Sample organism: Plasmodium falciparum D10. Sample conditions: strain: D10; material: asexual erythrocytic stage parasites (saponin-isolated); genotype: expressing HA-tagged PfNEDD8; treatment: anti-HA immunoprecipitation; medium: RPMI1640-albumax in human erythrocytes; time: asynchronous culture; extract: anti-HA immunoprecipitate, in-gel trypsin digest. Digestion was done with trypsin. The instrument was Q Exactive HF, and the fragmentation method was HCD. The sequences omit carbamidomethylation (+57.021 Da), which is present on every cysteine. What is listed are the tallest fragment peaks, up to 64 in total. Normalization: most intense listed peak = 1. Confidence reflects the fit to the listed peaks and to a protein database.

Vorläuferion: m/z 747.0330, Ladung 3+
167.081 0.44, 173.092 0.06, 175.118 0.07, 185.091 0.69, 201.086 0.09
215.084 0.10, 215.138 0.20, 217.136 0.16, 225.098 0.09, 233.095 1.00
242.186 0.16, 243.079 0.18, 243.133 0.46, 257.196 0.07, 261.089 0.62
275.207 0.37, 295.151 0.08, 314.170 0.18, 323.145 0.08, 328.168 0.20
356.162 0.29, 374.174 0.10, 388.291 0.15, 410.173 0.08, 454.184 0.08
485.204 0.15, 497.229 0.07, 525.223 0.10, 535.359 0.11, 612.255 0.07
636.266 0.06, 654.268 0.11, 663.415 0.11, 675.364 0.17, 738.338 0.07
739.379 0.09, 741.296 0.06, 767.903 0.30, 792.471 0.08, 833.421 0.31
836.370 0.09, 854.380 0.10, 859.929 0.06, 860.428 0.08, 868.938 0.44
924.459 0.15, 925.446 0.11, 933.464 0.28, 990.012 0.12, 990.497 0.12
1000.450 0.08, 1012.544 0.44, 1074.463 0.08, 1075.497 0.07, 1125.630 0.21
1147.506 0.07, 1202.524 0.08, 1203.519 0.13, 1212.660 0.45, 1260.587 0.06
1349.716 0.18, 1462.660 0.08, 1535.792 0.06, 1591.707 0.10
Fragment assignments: 173.092 [int. EA-CO] | 201.086 [int. EA] | 215.138 [int. IE-CO] | 225.098 [int. HS] | 233.095 [a2] | 242.186 [int. LK] | 243.079 [b2-H2O] | 243.133 [int. IE] | 257.196 [y2-H2O] | 261.089 [b2] | 275.207 [y2] | 314.170 [int. IEA] | 323.145 [int. GGAH] | 356.162 [b3-H2O] | 374.174 [b3] | 388.291 [y3] | 485.204 [b4-H2O] | 535.359 [y4] | 663.415 [y5] | 675.364 [y11^2+] | 767.903 [y14^2+] | 833.421 [y15^2+] | 859.929 [y16-H2O^2+] | 860.428 [y16-NH3^2+] | 868.938 [y16^2+] | 924.459 [y17-H2O^2+] | 933.464 [y17^2+] | 990.012 [y18^2+] | 1012.544 [y8] | 1125.630 [y9] | 1212.660 [y10] | 1349.716 [y11]
Leading candidate: EMIEAMGGAHSIGYEQFLKK, 99%
Mods: none
Molecular formula: C99H155N25O30S2
Calculated monoisotopic mass: 2238.0813 Da
Error: -1.8 ppm
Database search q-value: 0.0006
Protein match: phosphatidylinositol 3-kinase (PF3D7_0515300, Q8I3V5)
Position in protein: 2029-2048